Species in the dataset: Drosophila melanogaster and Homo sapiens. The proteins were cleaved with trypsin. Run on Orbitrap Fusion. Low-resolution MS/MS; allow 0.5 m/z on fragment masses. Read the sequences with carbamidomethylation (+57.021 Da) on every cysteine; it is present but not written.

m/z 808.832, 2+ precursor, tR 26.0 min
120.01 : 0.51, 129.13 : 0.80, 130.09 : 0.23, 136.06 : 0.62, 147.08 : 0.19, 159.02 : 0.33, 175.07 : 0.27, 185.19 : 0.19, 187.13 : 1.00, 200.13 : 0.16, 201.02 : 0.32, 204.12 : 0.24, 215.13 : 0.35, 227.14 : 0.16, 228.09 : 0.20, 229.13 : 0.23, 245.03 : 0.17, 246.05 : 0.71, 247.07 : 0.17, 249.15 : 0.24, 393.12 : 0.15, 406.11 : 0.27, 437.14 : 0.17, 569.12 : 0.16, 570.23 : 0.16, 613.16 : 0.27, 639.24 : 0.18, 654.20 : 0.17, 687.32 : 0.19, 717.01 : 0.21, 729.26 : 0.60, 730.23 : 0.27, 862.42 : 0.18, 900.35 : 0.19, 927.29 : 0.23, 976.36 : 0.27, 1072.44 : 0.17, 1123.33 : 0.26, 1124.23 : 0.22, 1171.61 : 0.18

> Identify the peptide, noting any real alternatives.
MNFTFDEYYSDGK
Match confidence: almost certain, 99%

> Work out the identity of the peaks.
y1-H2O	129.13
b2	246.05
immonium Y	136.06
immonium F	120.01
a5 or y10^2	613.16
y4	406.11
y8	976.36
y9	1123.33
y2	204.12
b2-NH3	229.13
y9 iso1	1124.23
b2-H2O	228.09
y1	147.08
y5	569.12
b3	393.12

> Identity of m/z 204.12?
m/z 204.12 represents y2, namely the last 2 residues (GK), charge 1+.

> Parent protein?
Polycomb protein Sfmbt (Sfmbt, Q9VK33, Drosophila melanogaster), residues 782 to 794.

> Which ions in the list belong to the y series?
y1, y2, y4, y5, y8 and y9.

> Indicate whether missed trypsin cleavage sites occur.
Missed cleavages: none.